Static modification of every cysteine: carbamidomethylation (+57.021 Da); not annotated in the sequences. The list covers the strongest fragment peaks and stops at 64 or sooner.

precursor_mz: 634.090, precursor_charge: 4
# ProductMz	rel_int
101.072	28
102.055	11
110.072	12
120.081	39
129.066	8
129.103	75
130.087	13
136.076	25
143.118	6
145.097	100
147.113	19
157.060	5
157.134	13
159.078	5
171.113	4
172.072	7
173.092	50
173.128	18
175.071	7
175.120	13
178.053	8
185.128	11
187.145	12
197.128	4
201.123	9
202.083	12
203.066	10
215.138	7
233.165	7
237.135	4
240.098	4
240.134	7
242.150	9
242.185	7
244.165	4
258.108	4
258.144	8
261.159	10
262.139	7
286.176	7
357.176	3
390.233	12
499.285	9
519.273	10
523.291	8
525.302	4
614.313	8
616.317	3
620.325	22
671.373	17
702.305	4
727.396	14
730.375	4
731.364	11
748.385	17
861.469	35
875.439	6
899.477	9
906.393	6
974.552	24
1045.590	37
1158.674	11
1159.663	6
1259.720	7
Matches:
* TAIKEQLDSSNSTIAILQTEKDK, 99%
Mods: none | Chemical formula: C107H185N29O41 | Matched intensity: 75% | Source protein: General vesicular transport factor p115 (USO1, O60763) | Residues whose order the peaks leave open: T1-A2, K4-Q6, S9-S12
Marked peaks:
101.072: imm. Q
102.055: imm. E
129.103: y1-H2O
130.087: y1-NH3
145.097: a2
147.113: y1
157.060: internal SS-H2O
157.134: internal AI-CO
173.092: b2
175.071: internal SS
185.128: internal AI
187.145: internal TI-CO
197.128: internal TI-H2O
202.083: internal SN
203.066: internal DS
215.138: internal TI
240.098: internal EQ-H2O
240.134: internal KE-H2O
242.150: internal QL
242.185: internal IK
258.108: internal EQ
258.144: internal KE
262.139: y2
286.176: b3
357.176: internal QLD
390.233: y3
499.285: internal IKEQ
519.273: y4
525.302: b5-H2O
620.325: y5
671.373: b6
730.375: y6-H2O
731.364: y6-NH3
748.385: y6
861.469: y7
875.439: y16^2
899.477: b8
974.552: y8
1045.590: y9
1158.674: y10
1259.720: y11

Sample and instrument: The sample is from Homo sapiens. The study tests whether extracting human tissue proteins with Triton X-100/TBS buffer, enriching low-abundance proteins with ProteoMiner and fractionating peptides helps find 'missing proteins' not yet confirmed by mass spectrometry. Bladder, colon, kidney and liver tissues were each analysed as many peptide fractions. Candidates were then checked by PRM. Sample details: material: colon tissue; method: LC-MS/MS, Q Exactive HF. Cleaved with trypsin. For these spectra the fragmentation method was HCD.